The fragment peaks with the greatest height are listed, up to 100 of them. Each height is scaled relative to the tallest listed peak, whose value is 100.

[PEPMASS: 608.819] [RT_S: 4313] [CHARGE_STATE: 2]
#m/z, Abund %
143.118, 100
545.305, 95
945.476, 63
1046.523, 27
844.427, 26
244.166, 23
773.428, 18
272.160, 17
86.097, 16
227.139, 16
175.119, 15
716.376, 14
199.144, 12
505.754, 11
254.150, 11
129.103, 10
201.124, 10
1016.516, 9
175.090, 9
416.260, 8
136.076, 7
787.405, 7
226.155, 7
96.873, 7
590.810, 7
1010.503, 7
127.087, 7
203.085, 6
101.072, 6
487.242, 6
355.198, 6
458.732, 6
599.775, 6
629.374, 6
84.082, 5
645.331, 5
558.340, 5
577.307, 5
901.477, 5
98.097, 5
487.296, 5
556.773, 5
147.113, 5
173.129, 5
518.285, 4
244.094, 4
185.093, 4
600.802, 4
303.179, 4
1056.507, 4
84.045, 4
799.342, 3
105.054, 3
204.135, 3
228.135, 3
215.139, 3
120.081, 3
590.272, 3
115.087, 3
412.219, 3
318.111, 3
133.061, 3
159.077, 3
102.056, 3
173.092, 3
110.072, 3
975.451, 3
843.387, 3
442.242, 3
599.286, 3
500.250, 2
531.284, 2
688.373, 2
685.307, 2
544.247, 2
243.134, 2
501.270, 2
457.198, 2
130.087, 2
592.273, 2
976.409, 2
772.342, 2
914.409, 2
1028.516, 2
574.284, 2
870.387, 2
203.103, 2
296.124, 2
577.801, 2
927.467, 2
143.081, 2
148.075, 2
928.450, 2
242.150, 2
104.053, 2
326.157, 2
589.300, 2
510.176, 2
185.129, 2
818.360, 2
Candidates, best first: {"[+57.0215]-ITTGAANDLQR": "75%", "none of these": "25%"}
Identified fragments: imm Q-NH3 (84.045) | imm L/I (86.097) | imm Q (101.072) | internal AA-CO (115.087) | internal AA (143.081) | a1 (143.118) | internal TG (159.077) | y1 (175.119) | internal TT-H2O (185.093) | internal TT (203.103) | internal LQ (242.150) | a2 (244.166) | b2-H2O (254.150) | b2 (272.160) | y2 (303.179) | b3-H2O (355.198) | b4-H2O (412.219) | y3 (416.260) | b5 (501.270) | y4 (531.284) | y5 (645.331) | y6 (716.376) | y7 (787.405) | y8 (844.427) | y9-H2O (927.467) | y9-NH3 (928.450) | y9 (945.476) | y10-H2O (1028.516) | y10 (1046.523)

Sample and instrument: Conditions of this sample: organism: Synechococcus; treatment: cyanophage infection. enzyme=trypsin. Instrument and fragmentation method: Q Exactive, HCD.